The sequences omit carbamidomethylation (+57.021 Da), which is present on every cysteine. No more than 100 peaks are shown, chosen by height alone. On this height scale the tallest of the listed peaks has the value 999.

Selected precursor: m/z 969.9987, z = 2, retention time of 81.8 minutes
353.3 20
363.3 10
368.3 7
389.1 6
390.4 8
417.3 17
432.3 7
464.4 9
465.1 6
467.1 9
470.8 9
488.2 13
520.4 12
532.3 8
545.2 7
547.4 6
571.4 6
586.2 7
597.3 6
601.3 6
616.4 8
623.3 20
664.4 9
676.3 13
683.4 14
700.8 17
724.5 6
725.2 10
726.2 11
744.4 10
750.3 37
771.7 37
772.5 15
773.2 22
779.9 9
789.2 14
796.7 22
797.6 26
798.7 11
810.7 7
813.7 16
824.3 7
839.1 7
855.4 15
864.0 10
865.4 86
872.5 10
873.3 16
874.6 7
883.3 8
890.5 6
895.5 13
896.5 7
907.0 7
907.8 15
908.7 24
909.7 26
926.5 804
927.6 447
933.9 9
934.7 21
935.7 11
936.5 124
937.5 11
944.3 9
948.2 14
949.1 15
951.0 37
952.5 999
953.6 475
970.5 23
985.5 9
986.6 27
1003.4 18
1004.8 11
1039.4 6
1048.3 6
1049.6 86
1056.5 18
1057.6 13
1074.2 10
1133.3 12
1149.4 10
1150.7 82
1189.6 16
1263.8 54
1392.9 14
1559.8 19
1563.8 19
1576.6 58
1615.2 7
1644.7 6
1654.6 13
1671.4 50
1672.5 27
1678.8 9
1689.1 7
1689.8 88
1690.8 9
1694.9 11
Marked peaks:
750.3  y6
865.4  y7
936.5  y8
937.5  y8 M+1
986.6  b9-NH3
1049.6  y9
1150.7  y10
1263.8  y11
1576.6  b14
1689.8  b15
1690.8  b15 M+1
Top candidate: FLDGNELTLADCNLLPK[Label:13C(6)]
P(correct): 0.99
Modified residues: a heavy SILAC label on K17
Monoisotopic mass: 1937.9864 Da
Precursor error: -1.8 ppm
Explained intensity: 15%
Bond coverage: 8 of 16
Measured neutral mass: 1937.983 Da

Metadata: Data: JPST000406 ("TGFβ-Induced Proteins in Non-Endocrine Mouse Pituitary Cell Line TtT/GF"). The specimen is from Mus musculus. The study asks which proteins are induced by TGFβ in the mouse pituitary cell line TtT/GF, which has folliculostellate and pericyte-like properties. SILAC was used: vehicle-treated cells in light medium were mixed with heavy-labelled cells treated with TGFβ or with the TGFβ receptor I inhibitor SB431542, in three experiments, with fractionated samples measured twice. The sample: strain: TtT/GF; material: cultured cells; silac mix: vehicle (light) and SB431542 TGFβ receptor I inhibitor (heavy); fraction: fraction 1. Enzymatic digestion was performed using trypsin. MS used: LTQ Orbitrap. Fragment m/z values are accurate only to about 0.5.